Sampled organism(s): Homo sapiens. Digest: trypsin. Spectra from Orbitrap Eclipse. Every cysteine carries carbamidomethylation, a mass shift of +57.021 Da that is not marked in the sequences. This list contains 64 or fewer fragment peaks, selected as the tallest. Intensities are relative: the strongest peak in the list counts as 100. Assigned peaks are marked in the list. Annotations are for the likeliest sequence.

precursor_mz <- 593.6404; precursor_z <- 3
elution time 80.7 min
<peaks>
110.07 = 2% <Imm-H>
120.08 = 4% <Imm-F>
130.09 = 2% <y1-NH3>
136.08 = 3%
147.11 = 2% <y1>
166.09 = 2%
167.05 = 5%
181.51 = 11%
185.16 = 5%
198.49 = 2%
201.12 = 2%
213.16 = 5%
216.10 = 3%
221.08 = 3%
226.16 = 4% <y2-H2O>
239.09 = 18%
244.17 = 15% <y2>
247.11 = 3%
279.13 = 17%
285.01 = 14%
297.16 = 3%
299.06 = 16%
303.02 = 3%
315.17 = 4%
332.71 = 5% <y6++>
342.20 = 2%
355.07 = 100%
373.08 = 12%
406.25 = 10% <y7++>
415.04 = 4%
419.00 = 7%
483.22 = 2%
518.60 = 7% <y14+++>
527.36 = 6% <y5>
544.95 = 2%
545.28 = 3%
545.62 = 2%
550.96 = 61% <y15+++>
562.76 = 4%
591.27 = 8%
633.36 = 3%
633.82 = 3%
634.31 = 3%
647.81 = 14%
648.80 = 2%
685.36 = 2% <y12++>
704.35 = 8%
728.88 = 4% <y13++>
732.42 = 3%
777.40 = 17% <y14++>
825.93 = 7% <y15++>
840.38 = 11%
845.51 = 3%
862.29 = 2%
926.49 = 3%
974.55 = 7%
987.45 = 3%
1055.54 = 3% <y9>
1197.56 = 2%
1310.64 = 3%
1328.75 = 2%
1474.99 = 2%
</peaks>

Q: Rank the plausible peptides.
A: GAPPSSNIEDFHGLLPK, almost certain, 99%